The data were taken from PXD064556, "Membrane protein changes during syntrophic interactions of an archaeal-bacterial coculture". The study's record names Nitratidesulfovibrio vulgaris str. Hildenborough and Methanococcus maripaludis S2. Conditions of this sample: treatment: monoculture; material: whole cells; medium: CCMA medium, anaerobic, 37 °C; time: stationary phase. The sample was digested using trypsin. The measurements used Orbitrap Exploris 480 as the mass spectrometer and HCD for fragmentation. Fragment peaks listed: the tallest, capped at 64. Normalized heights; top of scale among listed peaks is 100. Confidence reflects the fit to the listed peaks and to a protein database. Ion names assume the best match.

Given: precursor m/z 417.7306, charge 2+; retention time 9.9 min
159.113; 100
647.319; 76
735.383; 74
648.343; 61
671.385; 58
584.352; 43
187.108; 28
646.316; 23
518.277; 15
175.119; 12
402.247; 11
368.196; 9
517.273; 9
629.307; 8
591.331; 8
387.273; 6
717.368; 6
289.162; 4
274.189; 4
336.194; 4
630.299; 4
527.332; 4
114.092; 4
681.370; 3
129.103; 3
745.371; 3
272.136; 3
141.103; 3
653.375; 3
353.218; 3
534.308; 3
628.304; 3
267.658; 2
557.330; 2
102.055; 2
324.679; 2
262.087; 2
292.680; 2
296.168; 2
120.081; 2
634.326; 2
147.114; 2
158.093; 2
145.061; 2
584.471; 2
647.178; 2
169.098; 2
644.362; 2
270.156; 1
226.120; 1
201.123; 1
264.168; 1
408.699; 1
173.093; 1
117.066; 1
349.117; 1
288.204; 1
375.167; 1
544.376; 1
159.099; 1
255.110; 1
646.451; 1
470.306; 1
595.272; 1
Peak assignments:
117.07	int. SG-CO
145.06	int. SG
158.09	y1-NH3
159.11	a2
169.10	b2-H2O
175.12	y1
187.11	b2
226.12	b3-H2O
262.09	int. GGM[+15.9949]
264.17	y5-CH4SO(2+)
267.66	y4(2+)
274.19	y2
292.68	y6-CH4SO(2+)
296.17	y5(2+)
324.68	y6(2+)
336.19	y7-CH4SO(2+)
349.12	int. SGGM[+15.9949]
368.20	y7(2+)
375.17	int. GGM[+15.9949]I
387.27	y3
470.31	y4-CH4SO
527.33	y5-CH4SO
534.31	y4
584.35	y6-CH4SO
591.33	y5
671.39	y7-CH4SO
717.37	y7-H2O
735.38	y7
Matches:
#1 VSGGM[+15.9949]IVR: almost certain, 99%
Chemical formula: C34H63N11O11S | Theoretical neutral mass: 833.4429 Da | Mass error: +4.5 ppm | Intensity explained: 59% | Backbone bonds with an ion: 7 of 7 | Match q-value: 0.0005 | Protein: Small ribosomal subunit protein uS11 (rps11, Q6LXM9) | Observed mass: 833.447 Da | Stretches of unproven order: none